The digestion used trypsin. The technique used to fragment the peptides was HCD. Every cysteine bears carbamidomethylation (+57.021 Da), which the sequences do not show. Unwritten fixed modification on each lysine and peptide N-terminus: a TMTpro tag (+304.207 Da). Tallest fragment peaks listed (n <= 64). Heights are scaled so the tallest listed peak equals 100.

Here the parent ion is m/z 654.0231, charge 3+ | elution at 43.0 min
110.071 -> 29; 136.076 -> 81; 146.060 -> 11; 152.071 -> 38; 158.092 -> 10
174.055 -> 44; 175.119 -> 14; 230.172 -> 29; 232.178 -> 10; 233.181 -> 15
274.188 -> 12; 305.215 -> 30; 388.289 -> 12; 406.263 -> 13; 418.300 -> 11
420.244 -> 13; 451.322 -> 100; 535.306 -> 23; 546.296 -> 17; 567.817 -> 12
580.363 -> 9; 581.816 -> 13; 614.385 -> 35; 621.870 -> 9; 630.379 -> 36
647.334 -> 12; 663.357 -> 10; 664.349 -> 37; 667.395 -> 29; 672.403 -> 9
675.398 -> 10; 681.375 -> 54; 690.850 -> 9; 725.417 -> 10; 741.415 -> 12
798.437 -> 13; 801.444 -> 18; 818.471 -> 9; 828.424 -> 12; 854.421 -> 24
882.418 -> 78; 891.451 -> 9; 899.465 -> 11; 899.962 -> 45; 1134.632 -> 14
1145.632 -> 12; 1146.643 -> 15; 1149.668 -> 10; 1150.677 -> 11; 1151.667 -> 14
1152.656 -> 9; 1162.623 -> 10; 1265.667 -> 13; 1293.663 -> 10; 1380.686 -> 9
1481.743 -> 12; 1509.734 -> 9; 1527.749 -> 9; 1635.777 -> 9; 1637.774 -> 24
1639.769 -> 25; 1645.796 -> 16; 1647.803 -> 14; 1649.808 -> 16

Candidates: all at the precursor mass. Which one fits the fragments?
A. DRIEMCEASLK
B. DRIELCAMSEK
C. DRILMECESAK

DRIELCAMSEK, candidate B. b and y ions matched to peaks: 4 for A, 14 for B and 3 for C.

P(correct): 99%
Annotated peaks: 305.215 (whole tag) | 420.244 (b1) | 451.322 (y1) | 546.296 (b6++) | 580.363 (y2) | 581.816 (b7++) | 647.334 (b8++) | 667.395 (y3) | 672.403 (b3-NH3) | 690.850 (b9++) | 798.437 (y4) | 801.444 (b4-NH3) | 818.471 (b4) | 1134.632 (a7) | 1162.623 (b7) | 1265.667 (a8) | 1293.663 (b8) | 1380.686 (b9) | 1481.743 (a10) | 1509.734 (b10)